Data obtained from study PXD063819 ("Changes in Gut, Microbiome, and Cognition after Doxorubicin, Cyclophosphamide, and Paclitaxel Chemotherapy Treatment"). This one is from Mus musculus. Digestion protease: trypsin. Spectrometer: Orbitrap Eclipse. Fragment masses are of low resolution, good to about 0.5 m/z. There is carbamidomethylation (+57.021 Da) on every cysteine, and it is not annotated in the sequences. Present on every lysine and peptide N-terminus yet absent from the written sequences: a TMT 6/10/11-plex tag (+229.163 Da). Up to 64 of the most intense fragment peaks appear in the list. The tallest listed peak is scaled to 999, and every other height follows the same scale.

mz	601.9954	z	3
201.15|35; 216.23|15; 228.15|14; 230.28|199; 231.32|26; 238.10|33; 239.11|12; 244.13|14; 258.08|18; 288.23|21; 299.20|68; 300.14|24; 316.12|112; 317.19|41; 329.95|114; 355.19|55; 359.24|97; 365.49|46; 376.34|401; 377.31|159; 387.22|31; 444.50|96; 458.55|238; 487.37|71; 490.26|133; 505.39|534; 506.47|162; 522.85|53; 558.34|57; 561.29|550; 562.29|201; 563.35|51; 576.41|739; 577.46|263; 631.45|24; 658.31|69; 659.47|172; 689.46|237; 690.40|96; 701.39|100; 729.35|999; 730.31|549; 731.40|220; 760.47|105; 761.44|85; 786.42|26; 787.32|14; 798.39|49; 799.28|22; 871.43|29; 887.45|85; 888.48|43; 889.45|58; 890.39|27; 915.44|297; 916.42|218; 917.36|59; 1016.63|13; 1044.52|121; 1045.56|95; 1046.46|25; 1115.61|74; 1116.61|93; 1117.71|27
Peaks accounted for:
- y1, 376.34
- y2, 505.39
- y3, 576.41
- y4, 689.46
- y5, 760.47
- y6, 889.45
- b1, 359.24
- b2, 490.26
- b3, 561.29
- b4, 658.31
- b5, 729.35
- b6, 915.44
- b6++, 458.55
- b7, 1044.52
- b7++, 522.85
- b8, 1115.61
- y2-H2O, 487.37
- a5, 701.39
- y2 isotope, 506.47
- b3 isotope, 562.29
- y3 isotope, 577.46
- y4 isotope, 690.40
- b5 isotope, 730.31
- y6 isotope, 890.39
- b6 isotope, 916.42
- b7 isotope, 1045.56
Leading candidate: EMAPAWEALAEK
Posterior probability: 0.99
Molecular formula: C76[13C]8H132N16[15N]2O23S
Monoisotopic mass: 1802.9643 Da
Matched intensity: 74%
Bond coverage: 11 of 11
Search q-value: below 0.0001
Source protein: Protein disulfide-isomerase A2 (Pdia2, D3Z6P0)
Protein positions: 426-437
Species: Mus musculus
Measured neutral mass: 1802.964 Da